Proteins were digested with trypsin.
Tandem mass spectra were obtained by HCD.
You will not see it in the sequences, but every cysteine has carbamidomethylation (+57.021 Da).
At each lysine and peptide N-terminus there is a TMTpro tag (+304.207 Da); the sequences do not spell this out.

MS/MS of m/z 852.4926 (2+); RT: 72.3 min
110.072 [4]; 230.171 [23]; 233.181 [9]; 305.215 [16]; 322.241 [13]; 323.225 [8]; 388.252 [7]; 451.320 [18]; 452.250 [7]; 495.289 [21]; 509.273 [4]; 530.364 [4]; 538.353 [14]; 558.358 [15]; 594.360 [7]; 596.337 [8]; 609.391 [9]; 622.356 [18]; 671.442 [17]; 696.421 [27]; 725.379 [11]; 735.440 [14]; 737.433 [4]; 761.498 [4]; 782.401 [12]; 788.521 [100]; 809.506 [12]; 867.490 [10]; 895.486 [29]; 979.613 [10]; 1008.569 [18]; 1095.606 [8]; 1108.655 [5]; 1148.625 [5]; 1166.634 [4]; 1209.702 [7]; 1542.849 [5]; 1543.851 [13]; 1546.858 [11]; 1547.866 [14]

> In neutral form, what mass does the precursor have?
1702.971 Da, which is the difference m/z − 1.00728 multiplied by 2.

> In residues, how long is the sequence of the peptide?
Peptide length = 10 residues.

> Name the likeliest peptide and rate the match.
W[Trp->Kynurenin]TEGLISASK [very likely]

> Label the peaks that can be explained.
tag ion: 305.215
y1: 451.320
b1: 495.289
y2: 538.353
b2: 596.337
y3: 609.391
y4: 696.421
b3: 725.379
b4: 782.401
y5: 809.506
a5: 867.490
b5: 895.486
y7: 979.613
b6: 1008.569
b7: 1095.606
y8: 1108.655
b8-18: 1148.625
b8: 1166.634
y9: 1209.702

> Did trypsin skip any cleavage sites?
Missed sites: 0.

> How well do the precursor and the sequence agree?
The error is -2.6 ppm, given a calculated m/z of 852.4948.

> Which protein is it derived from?
Huntingtin-interacting protein 1-related protein (HIP1R, O75146, Homo sapiens), residues 868 to 877 (not unique: other genes encoding it, 1).

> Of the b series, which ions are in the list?
b1, b2, b3, b4, b5, b6, b7 and b8.